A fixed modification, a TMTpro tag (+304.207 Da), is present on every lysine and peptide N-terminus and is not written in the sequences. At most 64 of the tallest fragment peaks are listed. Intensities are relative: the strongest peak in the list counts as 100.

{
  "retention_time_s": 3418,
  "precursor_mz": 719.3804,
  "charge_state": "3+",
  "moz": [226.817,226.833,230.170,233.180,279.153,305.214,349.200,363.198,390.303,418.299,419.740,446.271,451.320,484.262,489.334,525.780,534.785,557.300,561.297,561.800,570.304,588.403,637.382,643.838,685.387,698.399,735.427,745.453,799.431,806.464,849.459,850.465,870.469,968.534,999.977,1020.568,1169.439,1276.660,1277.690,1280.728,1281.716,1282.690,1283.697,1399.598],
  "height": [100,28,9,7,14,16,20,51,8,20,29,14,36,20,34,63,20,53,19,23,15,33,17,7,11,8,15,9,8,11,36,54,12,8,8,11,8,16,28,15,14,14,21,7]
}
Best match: DHPAIETAFANSM(ox)K
Match probability: 0.99
Mods: oxidation on M13; Chemical formula: C82[13C]14H152N20[15N]4O29S; Calculated monoisotopic mass: 2155.1229 Da; Mass error: -1.6 ppm; Share of listed intensity explained: 44%; Bond coverage: 10 of 13; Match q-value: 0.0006
Fragment assignments: 525.780 = b7-H2O++, 557.300 = b2, 363.198 = b4++, 451.320 = y1, 419.740 = b5++, 561.800 = b8-H2O++ iso1, 484.262 = b6++, 534.785 = b7++, 561.297 = b8-H2O++, 305.214 = tag ion, 735.427 = y4-CH4SO, 570.304 = b8++, 279.153 = b2++, 870.469 = y5, 685.387 = y3, 806.464 = y5-CH4SO, 799.431 = y4, 643.838 = b9++

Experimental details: Derived from Bdellovibrio bacteriovorus HD100. Sample conditions: strain: HD100 and K-12 MG1655; material: cell pellet; genotype: wild type; medium: Ca/HEPES buffer. Peptides were produced with trypsin as the protease. Analysis was carried out on Orbitrap Fusion Lumos.